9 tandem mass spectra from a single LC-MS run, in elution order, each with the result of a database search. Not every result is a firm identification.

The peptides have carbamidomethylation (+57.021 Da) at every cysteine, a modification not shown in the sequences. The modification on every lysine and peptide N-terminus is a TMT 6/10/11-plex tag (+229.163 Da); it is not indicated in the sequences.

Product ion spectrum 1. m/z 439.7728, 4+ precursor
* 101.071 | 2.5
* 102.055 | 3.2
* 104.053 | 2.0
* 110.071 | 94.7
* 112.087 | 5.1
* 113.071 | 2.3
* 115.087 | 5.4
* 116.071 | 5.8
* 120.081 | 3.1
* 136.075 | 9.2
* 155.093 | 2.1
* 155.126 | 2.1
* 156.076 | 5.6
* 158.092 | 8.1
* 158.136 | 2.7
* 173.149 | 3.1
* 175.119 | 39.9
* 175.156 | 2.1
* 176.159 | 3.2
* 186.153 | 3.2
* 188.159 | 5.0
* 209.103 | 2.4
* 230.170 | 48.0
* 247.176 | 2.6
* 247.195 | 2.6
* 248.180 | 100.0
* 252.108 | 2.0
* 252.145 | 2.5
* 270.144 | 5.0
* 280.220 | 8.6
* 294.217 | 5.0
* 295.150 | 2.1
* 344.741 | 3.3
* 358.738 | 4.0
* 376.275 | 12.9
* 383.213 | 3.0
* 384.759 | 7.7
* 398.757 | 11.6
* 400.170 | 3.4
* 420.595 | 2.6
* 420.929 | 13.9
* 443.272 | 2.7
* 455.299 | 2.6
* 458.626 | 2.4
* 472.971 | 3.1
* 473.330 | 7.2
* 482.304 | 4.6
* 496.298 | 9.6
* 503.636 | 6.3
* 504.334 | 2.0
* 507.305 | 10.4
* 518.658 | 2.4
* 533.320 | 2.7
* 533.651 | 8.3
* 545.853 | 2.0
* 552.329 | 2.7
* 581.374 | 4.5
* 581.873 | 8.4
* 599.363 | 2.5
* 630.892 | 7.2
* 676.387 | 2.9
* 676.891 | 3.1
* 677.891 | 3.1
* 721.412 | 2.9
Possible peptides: not identified

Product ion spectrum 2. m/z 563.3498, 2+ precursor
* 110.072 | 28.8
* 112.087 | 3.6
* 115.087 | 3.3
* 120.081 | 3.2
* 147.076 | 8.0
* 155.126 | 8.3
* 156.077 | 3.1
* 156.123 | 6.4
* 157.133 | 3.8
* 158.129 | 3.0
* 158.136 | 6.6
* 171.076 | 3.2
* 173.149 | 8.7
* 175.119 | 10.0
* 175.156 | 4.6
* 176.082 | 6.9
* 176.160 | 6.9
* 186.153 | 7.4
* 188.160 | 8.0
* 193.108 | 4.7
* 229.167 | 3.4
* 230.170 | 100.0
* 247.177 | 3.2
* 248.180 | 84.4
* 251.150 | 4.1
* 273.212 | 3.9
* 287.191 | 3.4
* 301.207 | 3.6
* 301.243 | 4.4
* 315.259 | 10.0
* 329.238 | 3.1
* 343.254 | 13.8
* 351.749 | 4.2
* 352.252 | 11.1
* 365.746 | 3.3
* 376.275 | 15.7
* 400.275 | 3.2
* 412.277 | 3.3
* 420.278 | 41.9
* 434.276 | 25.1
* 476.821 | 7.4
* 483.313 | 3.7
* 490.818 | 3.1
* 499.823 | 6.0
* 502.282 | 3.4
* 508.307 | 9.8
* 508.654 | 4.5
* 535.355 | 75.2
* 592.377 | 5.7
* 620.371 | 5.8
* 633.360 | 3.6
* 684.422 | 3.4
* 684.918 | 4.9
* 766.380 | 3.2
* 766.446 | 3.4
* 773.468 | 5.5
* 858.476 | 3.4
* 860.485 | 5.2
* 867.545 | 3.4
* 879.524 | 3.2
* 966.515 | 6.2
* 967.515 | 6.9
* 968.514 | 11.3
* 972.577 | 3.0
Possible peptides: unassigned

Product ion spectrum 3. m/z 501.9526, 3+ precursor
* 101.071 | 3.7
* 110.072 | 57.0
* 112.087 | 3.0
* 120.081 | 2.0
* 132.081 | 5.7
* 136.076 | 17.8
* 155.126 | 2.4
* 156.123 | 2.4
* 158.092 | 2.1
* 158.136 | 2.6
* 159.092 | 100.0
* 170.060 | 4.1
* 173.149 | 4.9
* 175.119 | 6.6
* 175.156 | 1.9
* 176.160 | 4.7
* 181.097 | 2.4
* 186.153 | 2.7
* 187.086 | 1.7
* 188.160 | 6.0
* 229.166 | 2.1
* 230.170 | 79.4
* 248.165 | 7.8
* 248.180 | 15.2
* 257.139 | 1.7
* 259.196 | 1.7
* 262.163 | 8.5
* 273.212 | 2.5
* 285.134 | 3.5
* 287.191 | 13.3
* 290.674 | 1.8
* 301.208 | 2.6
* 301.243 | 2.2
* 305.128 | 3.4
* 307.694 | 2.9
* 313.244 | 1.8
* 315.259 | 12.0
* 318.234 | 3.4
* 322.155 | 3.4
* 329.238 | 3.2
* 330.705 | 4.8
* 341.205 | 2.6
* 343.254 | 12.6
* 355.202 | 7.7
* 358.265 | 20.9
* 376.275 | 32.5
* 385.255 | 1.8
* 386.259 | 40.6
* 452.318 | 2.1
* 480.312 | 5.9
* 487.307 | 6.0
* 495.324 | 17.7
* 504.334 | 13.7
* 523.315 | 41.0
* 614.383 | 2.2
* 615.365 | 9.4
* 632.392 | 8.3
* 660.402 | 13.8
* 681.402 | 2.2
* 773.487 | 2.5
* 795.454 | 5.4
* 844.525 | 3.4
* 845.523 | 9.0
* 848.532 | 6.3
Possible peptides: unidentified

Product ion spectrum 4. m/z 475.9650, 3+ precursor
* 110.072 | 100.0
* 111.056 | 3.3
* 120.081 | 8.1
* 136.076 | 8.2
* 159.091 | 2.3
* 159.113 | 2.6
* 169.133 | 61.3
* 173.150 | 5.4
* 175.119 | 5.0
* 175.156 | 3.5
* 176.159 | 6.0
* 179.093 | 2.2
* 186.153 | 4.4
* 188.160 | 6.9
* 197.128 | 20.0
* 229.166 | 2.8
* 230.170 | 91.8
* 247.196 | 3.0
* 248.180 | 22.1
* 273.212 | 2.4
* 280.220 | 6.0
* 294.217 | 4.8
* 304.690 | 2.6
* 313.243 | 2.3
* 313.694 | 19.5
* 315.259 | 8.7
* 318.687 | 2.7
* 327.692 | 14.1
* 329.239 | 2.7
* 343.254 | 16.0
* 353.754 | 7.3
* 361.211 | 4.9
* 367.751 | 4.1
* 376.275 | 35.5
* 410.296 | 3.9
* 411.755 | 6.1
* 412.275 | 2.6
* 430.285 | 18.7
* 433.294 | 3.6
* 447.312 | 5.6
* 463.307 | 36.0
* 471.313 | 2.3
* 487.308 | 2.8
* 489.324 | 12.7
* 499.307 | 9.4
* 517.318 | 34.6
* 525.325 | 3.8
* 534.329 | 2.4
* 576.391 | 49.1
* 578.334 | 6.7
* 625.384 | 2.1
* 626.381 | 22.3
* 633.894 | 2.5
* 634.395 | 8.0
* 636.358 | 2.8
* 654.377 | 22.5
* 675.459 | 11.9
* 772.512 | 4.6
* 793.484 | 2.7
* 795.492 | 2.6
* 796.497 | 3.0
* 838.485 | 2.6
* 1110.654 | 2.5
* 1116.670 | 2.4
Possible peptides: {"LSSHPVLSK": "almost certain, 99%"}
Formula: C59[13C]8H114N14[15N]2O17 | Precursor mass error: -1.8 ppm
Peak annotations: 376.28: y(1) +K | 463.31: y(2) +S | 576.39: y(3) +L | 675.46: y(4) +V | 772.51: y(5) +P | 343.25: b(1) +L | 430.29: b(2) +S | 517.32: b(3) +S | 654.38: b(4) +H | 327.69: b(4)²⁺ | 412.28: b(2)-H2O | 499.31: b(3)-H2O | 318.69: b(4)-H2O²⁺ | 315.26: a(1) | 489.32: a(3) | 626.38: a(4) | 169.13: internal PV-CO | 197.13: internal PV | 110.07: imm. H | 230.17: intact tag

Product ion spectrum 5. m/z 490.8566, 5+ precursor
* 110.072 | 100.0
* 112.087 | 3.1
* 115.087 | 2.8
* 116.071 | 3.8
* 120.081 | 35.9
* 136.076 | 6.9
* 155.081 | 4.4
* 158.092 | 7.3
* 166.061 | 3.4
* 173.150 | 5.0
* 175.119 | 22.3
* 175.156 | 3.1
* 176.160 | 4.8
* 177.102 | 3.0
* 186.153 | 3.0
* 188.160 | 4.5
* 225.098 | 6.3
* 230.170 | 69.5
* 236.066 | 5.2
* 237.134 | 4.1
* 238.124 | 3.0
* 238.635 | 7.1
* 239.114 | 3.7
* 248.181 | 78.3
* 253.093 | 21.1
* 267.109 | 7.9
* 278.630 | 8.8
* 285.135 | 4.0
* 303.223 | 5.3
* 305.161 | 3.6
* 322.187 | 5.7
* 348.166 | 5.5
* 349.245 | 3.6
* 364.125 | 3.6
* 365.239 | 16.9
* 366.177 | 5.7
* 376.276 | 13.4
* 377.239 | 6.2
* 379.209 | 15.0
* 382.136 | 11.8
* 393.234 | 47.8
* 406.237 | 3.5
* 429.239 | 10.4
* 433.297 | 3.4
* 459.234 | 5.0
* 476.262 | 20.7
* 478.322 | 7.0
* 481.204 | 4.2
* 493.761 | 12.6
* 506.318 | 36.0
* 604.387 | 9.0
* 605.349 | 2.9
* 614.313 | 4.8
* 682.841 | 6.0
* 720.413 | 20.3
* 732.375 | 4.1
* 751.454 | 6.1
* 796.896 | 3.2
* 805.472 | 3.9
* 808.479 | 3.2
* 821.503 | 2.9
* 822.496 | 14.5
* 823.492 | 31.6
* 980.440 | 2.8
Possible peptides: unassigned

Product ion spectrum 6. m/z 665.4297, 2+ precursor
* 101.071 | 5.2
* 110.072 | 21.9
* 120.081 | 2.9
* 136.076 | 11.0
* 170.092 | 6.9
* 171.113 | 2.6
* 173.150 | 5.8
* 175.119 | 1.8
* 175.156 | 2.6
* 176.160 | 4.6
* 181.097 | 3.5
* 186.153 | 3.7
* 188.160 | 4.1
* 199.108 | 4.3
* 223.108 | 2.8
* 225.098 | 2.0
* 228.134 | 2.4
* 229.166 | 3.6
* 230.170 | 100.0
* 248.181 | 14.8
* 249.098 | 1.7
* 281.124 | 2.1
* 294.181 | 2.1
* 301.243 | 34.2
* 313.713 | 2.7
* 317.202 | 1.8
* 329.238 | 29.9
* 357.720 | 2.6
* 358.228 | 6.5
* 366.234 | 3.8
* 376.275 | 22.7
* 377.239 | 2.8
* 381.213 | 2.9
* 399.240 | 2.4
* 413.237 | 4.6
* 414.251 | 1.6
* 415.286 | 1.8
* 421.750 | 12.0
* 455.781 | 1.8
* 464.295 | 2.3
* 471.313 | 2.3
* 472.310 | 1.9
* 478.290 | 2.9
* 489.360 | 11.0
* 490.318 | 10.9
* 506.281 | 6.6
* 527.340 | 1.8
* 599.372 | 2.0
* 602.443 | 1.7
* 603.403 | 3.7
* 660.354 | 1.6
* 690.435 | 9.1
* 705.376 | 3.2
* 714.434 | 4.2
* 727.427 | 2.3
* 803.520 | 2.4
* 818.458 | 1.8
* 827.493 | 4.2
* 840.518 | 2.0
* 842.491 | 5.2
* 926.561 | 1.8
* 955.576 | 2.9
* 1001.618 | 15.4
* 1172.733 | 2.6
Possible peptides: {"VPTISINK": "highly likely, 90%"}
Formula: C55[13C]8H110N12[15N]2O16 | Precursor mass error: +1.1 ppm
Peak annotations: 376.28: y(1) +K | 490.32: y(2) +N | 603.40: y(3) +I | 690.44: y(4) +S | 803.52: y(5) +I | 1001.62: y(7) +PT | 329.24: b(1) +V | 527.34: b(3) +PT | 472.31: y(2)-H2O | 301.24: a(1) | 230.17: intact tag

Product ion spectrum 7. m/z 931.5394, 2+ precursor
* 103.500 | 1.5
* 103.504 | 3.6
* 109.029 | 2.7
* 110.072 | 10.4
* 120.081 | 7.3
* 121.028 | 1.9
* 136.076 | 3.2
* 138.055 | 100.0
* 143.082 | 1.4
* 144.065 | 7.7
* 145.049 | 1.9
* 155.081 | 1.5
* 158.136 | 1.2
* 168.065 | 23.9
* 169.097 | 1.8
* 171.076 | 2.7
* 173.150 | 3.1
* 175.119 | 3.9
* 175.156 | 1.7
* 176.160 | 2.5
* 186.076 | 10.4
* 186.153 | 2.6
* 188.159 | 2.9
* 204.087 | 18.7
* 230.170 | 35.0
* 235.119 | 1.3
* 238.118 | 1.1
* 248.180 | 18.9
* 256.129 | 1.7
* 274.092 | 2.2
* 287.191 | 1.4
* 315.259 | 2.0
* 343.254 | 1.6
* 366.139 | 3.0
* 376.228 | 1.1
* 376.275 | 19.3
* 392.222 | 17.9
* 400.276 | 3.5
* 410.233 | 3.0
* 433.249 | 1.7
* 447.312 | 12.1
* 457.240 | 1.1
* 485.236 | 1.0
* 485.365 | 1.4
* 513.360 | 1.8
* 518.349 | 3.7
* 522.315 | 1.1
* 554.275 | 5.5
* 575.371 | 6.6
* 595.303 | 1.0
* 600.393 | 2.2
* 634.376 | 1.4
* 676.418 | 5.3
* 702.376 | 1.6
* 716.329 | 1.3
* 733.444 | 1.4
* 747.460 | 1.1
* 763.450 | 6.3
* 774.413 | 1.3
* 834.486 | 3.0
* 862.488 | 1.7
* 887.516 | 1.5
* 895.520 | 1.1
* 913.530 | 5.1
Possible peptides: not identified

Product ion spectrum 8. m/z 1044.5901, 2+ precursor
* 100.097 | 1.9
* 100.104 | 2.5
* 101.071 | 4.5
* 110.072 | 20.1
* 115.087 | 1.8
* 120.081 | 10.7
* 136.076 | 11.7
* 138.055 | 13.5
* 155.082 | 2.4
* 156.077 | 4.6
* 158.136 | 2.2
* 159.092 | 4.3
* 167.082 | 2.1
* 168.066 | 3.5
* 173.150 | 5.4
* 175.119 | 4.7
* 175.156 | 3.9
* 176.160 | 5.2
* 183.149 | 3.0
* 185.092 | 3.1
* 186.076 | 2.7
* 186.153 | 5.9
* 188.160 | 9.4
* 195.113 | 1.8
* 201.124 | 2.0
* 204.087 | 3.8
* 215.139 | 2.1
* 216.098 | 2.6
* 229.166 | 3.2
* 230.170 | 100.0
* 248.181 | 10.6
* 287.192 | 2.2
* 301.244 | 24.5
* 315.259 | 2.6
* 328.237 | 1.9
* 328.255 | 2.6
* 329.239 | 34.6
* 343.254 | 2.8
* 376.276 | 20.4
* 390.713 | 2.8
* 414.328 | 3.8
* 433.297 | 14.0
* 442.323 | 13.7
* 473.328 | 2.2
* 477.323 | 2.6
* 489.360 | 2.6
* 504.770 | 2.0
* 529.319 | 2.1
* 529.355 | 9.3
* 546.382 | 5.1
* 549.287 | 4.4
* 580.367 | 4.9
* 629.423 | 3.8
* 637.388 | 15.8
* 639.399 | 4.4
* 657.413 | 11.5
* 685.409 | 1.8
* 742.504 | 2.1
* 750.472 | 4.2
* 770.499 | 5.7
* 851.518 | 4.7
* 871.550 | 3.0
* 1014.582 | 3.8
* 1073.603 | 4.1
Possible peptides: unknown

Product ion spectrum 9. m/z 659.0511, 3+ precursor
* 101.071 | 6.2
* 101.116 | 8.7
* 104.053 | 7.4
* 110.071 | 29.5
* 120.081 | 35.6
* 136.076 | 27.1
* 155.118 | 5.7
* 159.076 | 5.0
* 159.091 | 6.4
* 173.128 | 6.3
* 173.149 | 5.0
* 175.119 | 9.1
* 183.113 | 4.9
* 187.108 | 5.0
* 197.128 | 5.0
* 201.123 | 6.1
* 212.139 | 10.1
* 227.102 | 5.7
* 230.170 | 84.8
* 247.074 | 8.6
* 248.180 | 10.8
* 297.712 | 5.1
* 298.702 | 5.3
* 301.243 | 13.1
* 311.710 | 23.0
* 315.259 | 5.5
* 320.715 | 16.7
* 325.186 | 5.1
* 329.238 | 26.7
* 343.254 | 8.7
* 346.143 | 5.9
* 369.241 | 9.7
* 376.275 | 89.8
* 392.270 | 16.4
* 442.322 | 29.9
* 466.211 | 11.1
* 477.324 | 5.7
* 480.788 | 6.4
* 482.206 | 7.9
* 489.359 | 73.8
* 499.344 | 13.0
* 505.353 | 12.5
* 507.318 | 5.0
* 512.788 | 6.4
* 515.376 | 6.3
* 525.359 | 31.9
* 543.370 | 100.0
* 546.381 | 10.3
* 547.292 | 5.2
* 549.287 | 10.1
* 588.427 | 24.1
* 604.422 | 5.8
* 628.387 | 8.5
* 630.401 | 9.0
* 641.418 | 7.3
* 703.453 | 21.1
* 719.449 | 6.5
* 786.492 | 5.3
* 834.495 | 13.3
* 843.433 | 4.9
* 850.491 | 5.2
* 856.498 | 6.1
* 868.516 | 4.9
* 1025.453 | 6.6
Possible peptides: {"VLTPPMGTVM[Oxidation]DVLK": "more likely than not, 75%", "VLTPPM[Oxidation]GTVMDVLK": "less likely, 25%"}
Peak annotations (first sequence): 376.28: y(1) +K | 489.36: y(2) +L | 588.43: y(3) +V | 703.45: y(4) +D | 850.49: y(5) +M[Oxidation] | 329.24: b(1) +V | 442.32: b(2) +L | 543.37: b(3) +T | 868.52: b(6) +PPM | 786.49: y(5)-CH4SO | 525.36: b(3)-H2O | 301.24: a(1) | 515.38: a(3) | 159.08: internal GT | 173.13: internal TV-CO | 183.11: internal TV-H2O | 201.12: internal TV | 104.05: imm. M | 230.17: intact tag

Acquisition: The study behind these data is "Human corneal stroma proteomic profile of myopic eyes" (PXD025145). Organism of origin: Homo sapiens. Cross-sectional case-control study comparing the corneal stroma proteome of eyes with low versus high myopia, using lenticules removed during small incision lenticule extraction surgery. Nine eyes per group were pooled into three mixtures per group, labelled with TMT and analysed together in one multiplex split into fractions; key proteins were validated by PRM. Recorded for this sample: run type: fraction series; material: corneal stroma tissue (surgical lenticule); clinical group: myopia; tmt channels: low myopia (3 pools) and high myopia (3 pools); fraction: fraction 14. Digested with trypsin. Mass spectrometer Q Exactive, fragmentation HCD.